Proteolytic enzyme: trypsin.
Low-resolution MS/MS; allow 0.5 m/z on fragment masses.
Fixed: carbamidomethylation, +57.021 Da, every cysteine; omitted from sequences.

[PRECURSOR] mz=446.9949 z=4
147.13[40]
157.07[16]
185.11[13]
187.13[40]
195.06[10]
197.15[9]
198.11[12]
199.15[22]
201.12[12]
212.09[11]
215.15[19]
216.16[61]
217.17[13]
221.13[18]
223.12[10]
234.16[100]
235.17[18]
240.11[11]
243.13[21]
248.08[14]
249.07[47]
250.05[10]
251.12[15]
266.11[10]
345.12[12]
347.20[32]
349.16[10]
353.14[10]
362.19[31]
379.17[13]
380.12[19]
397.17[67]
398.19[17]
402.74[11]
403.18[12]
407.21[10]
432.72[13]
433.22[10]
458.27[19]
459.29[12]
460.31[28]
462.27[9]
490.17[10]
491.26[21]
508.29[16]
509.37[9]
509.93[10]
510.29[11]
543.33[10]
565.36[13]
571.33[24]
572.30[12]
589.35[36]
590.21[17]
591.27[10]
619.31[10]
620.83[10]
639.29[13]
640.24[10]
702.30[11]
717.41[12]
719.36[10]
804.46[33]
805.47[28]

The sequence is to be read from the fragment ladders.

The precursor, m/z 446.9949 with charge state 4+, has neutral mass 1783.950 Da.

Here is the y series, read from the C-terminus and starting from water plus a proton (19.018):
y1 147.13: +128.11 = K/Q
y2 234.16: +87.03 = S
y3 347.20: +113.04 = L/I
y4 460.31: +113.11 = L/I
y5 589.35: +129.04 = E
y6 717.41: +128.06 = K/Q
y7 804.46: +87.05 = S
Whole peptide (MH+) minus the last y ion: 980.50 = an unread stretch

b ions in order from the N-terminus, measured from a proton (1.007):
b ion 397.17: +396.16 = an unread stretch
b ion 510.29: +113.12 = L/I
b ion 639.29: +129.00 = E

The complement of y 804.46 lies 342.22 from b 639.29: a mass that would fit R + W

Combined: [396.16 Da]LE[342.22 Da]S(K/Q)ELLS(K/Q). These steps give only the mass of each gap. Leu and Ile weigh the same, so both are written L.

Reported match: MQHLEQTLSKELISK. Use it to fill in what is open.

MQH accounts for the 396.16 gap (calc. 396.158).
QTL accounts for the 342.22 gap (calc. 342.190).
Whole peptide: calculated 1783.950 Da, measured 1783.950.

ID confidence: 0.99
Peak assignments:
147.13 → y1
199.15 → b3²⁺
216.16 → y2-H2O
234.16 → y2
347.20 → y3
379.17 → b3-H2O
380.12 → b3-NH3
397.17 → b3
398.19 → b3 isotope
402.74 → y7²⁺
460.31 → y4
491.26 → b8²⁺
509.93 → y9²⁺
510.29 → b4
571.33 → y5-H2O
589.35 → y5
590.21 → y5 isotope
639.29 → b5
717.41 → y6
804.46 → y7